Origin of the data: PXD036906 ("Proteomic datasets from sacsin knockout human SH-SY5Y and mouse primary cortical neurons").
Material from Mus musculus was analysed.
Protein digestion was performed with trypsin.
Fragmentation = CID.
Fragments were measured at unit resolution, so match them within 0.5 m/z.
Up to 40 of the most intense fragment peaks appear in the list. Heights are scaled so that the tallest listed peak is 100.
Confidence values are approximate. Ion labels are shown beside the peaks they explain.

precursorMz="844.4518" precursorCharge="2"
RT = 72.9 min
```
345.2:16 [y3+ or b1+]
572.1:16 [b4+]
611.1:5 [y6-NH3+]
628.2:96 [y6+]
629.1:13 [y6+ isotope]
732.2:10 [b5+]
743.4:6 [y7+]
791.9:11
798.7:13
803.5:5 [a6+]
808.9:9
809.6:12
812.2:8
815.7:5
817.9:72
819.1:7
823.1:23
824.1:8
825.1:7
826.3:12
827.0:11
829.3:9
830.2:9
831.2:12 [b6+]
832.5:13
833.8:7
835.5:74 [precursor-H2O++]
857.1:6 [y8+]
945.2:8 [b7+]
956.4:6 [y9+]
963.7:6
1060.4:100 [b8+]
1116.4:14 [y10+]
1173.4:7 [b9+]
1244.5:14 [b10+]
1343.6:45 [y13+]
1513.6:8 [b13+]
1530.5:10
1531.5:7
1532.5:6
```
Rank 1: [TMT6plex]-DGGLC[Carbamidomethyl]VNDLAVGLR
Confidence: 0.99
Competing matches: none close
Mods: a TMT 6/10/11-plex tag on the N-terminus and carbamidomethylation on C5; Molecular formula: C68[13C]4H123N20[15N]O23S; Bond coverage: 9 of 13; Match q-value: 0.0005; Stretches of unproven order: G2-L4, V11-L13